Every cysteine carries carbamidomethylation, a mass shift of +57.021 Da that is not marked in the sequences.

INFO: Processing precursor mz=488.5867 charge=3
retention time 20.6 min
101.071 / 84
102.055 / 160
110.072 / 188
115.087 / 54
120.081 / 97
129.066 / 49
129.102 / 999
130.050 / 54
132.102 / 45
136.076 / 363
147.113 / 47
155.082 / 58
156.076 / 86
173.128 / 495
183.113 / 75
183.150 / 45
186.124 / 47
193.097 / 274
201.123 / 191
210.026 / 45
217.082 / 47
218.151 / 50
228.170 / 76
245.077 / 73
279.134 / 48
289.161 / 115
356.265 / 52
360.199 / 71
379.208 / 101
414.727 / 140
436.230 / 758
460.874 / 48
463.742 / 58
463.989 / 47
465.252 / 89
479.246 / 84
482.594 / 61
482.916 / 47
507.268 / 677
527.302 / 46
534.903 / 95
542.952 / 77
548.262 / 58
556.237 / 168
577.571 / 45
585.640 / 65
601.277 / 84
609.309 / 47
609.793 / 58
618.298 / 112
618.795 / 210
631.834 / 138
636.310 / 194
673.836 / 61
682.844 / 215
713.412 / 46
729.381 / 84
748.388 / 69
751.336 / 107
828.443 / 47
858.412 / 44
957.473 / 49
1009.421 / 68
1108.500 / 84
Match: VKKVEEDEAGGRF, probability 99%
Modifications: none
Chemical formula: C63H102N18O22
Calculated mass: 1462.7416 Da
Precursor mass error: -2.3 ppm
Intensity explained: 41%
Bond coverage: 9 of 12
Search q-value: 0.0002
Protein match: Ubiquitin recognition factor in ER-associated degradation protein 1 (UFD1, Q92890)
Precursor neutral mass: 1462.738 Da
Assignments: y3 379.208 | y4 436.230 | y5 507.268 | y6 636.310 | y7 751.336 | y9 1009.421 | y10 1108.500 | y11++ 618.795 | y12++ 682.844 | b2 228.170 | b3 356.265 | b6 713.412 | b7 828.443 | b7++ 414.727 | b8++ 479.246 | y6-H2O 618.298 | y11-H2O++ 609.793 | y12-H2O++ 673.836 | parent-NH3+++ 482.916 | immonium E 102.055 | immonium F 120.081

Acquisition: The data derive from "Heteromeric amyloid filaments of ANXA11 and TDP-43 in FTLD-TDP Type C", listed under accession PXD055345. The sample comes from Homo sapiens. The proteins had been digested by chymotrypsin. Setup: Q Exactive Plus, HCD.